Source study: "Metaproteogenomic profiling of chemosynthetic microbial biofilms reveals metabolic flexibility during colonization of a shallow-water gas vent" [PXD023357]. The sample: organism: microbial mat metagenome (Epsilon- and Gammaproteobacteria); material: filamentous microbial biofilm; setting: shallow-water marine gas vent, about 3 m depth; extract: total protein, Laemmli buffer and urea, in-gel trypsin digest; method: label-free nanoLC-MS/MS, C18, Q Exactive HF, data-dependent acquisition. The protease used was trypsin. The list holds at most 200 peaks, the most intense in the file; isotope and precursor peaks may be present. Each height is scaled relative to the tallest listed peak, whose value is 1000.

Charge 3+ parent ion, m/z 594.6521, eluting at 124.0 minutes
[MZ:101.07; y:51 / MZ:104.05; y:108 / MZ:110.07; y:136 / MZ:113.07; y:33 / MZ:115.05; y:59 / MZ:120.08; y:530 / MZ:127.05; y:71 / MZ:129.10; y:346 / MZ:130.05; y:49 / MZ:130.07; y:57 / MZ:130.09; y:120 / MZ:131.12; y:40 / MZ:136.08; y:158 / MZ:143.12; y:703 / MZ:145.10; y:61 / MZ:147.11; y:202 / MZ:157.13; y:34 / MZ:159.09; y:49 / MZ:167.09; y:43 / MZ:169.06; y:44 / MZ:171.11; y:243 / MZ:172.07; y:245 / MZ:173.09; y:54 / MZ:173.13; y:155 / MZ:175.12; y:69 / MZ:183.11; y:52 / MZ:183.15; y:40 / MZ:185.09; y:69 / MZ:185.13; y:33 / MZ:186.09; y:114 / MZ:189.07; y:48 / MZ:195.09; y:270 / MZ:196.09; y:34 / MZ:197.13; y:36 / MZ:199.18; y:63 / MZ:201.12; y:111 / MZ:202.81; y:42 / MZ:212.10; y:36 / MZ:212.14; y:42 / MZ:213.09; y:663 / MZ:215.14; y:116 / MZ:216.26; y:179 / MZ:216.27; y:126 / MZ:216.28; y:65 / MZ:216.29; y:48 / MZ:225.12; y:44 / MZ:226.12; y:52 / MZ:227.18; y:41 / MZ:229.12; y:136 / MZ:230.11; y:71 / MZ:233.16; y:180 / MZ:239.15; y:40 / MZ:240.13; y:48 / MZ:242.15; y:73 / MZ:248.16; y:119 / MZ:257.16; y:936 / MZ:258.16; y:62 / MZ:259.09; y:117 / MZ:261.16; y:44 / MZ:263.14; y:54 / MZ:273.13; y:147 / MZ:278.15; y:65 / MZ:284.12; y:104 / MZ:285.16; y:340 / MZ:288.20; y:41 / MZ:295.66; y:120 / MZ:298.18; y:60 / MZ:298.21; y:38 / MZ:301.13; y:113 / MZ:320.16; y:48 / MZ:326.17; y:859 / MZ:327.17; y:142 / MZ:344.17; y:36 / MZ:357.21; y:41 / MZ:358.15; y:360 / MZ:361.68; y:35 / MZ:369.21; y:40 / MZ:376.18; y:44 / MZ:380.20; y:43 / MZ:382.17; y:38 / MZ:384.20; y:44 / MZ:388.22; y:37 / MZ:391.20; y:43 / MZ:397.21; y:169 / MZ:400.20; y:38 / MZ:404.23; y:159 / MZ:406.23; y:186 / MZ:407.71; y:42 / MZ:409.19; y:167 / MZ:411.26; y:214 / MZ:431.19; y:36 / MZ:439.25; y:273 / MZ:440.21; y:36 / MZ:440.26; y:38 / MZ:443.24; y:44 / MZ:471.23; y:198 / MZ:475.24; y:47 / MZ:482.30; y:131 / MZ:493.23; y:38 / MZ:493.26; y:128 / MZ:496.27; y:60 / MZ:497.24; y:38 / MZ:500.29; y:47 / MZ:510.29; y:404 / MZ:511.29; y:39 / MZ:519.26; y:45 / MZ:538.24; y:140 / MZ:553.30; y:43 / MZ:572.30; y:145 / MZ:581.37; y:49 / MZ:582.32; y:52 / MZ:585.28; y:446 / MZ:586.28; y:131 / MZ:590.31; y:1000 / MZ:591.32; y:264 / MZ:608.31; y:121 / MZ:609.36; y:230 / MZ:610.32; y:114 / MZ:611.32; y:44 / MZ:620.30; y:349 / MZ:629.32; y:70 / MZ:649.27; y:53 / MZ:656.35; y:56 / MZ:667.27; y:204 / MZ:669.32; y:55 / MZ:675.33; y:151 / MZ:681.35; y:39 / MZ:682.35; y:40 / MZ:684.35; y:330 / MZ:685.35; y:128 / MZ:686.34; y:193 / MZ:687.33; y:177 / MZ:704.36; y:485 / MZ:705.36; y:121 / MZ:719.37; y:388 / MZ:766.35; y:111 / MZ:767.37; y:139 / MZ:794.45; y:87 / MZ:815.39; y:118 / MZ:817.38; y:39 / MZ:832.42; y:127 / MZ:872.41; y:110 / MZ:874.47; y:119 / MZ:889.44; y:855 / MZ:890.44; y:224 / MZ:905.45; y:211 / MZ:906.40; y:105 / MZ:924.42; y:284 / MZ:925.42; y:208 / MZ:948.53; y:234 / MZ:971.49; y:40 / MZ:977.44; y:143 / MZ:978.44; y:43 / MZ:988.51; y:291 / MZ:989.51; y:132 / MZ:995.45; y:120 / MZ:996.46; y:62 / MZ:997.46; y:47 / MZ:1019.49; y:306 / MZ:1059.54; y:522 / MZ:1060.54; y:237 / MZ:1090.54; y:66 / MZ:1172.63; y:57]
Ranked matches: {"GGGIPDLIAVGQNPSGTTK": "99%"}
Mods: none; Precursor error: +1.4 ppm; Order not fixed by the main ion series: P5-D6, G16-T17
Fragment ions:
y6+	590.31
a4+	257.16
int(IPD)	326.17
y9+	889.44
y11+	1059.54
y7+	704.36
int(PDLIA)	510.29
y1-H2O+	129.10
b4+	285.16
y10+	988.51
int(IPDL)	439.25
y6+ isotope	591.32
b3+	172.07
y11+ isotope	1060.54
int(PDLIAV)	609.36
y9+ isotope	890.44
y1+	147.11
y7-H2O+	686.34
y4+	406.23
y7-NH3+	687.33
y6-H2O+	572.30
int(IPD) isotope	327.17
y10+ isotope	989.51
y5+	493.26
y8+	832.42
y7+ isotope	705.36
y6++	295.66
y1-NH3+	130.09
y2+	248.16
y8-NH3+	815.39
b7+	610.32
y9-NH3+	872.41
b9+	794.45
a4+ isotope	258.16
b2+	115.05
y12+	1172.63
a7+	582.32
imm Q	101.07
b7+ isotope	611.32
y8-H2O++	407.71
y10-NH3+	971.49
int(PDLIA) isotope	511.29
int(LIA)	298.21
int(IPDL) isotope	440.26
b6+	497.24
y4-H2O+	388.22
y7-NH3++	344.17
Another precursor seems to contribute: GHYLNVTAGTVEEMMK, charge 3, m/z 593.95; its peaks: b2+ 195.09, y2+ 278.15, b3+ 358.15, y3+ 409.19, b4+ 471.23, y4+ 538.24, b5+ 585.28, b6+ 684.35, y6+ 766.35, y8+ 924.42, y9+ 995.45